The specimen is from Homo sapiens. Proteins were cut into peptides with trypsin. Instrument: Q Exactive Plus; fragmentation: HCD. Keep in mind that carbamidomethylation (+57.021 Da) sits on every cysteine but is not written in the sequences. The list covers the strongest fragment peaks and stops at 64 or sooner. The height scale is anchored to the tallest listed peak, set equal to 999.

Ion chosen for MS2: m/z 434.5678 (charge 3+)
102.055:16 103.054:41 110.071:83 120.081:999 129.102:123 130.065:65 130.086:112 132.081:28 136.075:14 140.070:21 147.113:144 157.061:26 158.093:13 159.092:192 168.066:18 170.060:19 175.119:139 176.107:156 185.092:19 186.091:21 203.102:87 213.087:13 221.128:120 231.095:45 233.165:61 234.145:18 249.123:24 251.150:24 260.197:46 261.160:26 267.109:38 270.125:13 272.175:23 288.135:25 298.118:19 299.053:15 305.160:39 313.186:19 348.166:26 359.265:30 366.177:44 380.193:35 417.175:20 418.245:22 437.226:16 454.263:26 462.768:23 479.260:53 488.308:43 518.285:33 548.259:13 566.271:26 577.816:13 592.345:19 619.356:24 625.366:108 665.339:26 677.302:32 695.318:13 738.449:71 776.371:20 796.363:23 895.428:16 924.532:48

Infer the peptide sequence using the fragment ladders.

Given a precursor m/z of 434.5678 and a charge of 3+, the neutral mass equals 1300.682 Da.

With water plus a proton (19.018) as the starting point, the y ladder from the C-terminus reads:
y1 147.113: +128.095 = K
y2 260.197: +113.084 = L/I
y3 359.265: +99.068 = V
y4 488.308: +129.043 = E
y5 625.366: +137.058 = H
y6 738.449: +113.083 = L/I
y7 924.532: +186.083 = W
From the last y ion to the whole peptide (MH+): 377.16 = a gap of unknown composition

Result: (377.16 Da)WLHEVLK, incomplete where a mass is shown. L stands for leucine or isoleucine, which have the same mass.

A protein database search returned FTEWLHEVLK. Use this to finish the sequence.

377.16: FTE, 377.159 by calculation
Its calculated mass is 1300.682 Da, and the precursor gives 1300.682.

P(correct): 0.99
Assigned peaks:
m/z 102.055: E immonium
m/z 110.071: H immonium
m/z 120.081: F immonium
m/z 129.102: y1-H2O
m/z 130.086: y1-NH3
m/z 147.113: y1
m/z 159.092: W immonium
m/z 203.102: int(TE-CO)
m/z 213.087: int(TE-H2O)
m/z 221.128: a2
m/z 231.095: int(TE)
m/z 249.123: b2
m/z 251.150: int(LH)
m/z 260.197: y2
m/z 267.109: int(HE)
m/z 313.186: y5++
m/z 348.166: int(HEV-H2O)
m/z 359.265: y3
m/z 366.177: int(HEV)
m/z 380.193: int(LHE)
m/z 417.175: int(TEW)
m/z 437.226: int(WLH)
m/z 462.768: y7++
m/z 479.260: int(LHEV)
m/z 488.308: y4
m/z 518.285: y8-H2O++
m/z 566.271: int(EWLH)
m/z 577.816: y9++
m/z 625.366: y5
m/z 738.449: y6
m/z 924.532: y7